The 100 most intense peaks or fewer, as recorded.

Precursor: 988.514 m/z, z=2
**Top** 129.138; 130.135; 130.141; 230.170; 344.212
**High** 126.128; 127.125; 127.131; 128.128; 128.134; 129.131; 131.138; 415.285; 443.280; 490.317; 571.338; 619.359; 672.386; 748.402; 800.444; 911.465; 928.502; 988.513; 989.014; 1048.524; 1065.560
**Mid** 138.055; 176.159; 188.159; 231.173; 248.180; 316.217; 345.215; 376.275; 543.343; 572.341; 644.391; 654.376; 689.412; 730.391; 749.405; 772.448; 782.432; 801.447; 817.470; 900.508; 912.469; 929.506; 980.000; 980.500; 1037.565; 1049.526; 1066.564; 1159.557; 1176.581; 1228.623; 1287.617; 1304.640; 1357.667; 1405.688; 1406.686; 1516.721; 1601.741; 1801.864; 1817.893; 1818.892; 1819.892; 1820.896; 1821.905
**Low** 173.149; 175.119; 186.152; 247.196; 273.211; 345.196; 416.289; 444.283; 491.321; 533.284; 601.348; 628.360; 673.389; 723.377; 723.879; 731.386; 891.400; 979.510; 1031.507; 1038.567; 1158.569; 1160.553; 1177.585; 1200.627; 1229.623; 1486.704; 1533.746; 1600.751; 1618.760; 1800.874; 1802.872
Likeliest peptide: (tmt)-NVQTQQHYEENK(tmt) (confidence 99%)
Modifications: a TMT 6/10/11-plex tag on the N-terminus and a TMT 6/10/11-plex tag on K12
Formula: C79[13C]8H136N22[15N]2O28
Share of listed intensity explained: 90%
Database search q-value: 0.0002
Order not fixed by the main ion series: none
Ion assignments: 230.170 = whole tag, 130.141 = tag reporter, 344.212 = b1, 130.135 = tag reporter, 129.138 = tag reporter, 129.131 = tag reporter, 131.138 = tag reporter, 1048.524 = y6, 988.513 = parent 2+, 911.465 = y5, 571.338 = b3, 989.014 = parent 2+ M+1, 928.502 = b6, 128.134 = tag reporter, 443.280 = b2, 127.131 = tag reporter, 127.125 = tag reporter, 128.128 = tag reporter, 415.285 = a2, 800.444 = b5, 126.128 = tag reporter, 748.402 = y4, 490.317 = y2, 1065.560 = b7, 619.359 = y3, 672.386 = b4, 376.275 = y1, 980.000 = parent-NH3 2+, 1049.526 = y6 M+1, 316.217 = a1, 912.469 = y5 M+1, 929.506 = b6 M+1, 1405.688 = y9, 1037.565 = a7, 900.508 = a6, 1176.581 = y7, 980.500 = parent-NH3 2+ M+1, 772.448 = a5, 1159.557 = y7-NH3, 1066.564 = b7 M+1, 543.343 = a3, 1228.623 = b8, 801.447 = b5 M+1, 1357.667 = b9, 644.391 = a4, 1287.617 = y8-NH3, 572.341 = b3 M+1, 345.215 = b1 M+1, 782.432 = b5-H2O, 749.405 = y4 M+1, 1516.721 = y10-NH3, 730.391 = y4-H2O, 654.376 = b4-H2O, 1601.741 = b11 M+1, 1304.640 = y8, 1406.686 = y9 M+1, 231.173 = whole tag M+1, 1486.704 = b10, 1177.585 = y7 M+1, 1533.746 = y10, 1158.569 = y7-H2O, 1600.751 = b11, 979.510 = parent-H2O 2+, 601.348 = y3-H2O, 1160.553 = y7-NH3 M+1, 1200.627 = a8, 673.389 = b4 M+1, 1038.567 = a7 M+1, 444.283 = b2 M+1, 416.289 = a2 M+1, 533.284 = b7 2+, 1229.623 = b8 M+1, 491.321 = y2 M+1

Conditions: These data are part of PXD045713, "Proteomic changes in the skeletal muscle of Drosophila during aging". Sample species: Drosophila melanogaster. Sample details: run type: fraction series; strain: w1118; material: thorax (skeletal muscle), male; mixed conditions: age 1 week and 8 weeks; fraction: 5. Proteins were proteolysed with trypsin. The measurements used Orbitrap Fusion as the mass spectrometer and HCD for fragmentation.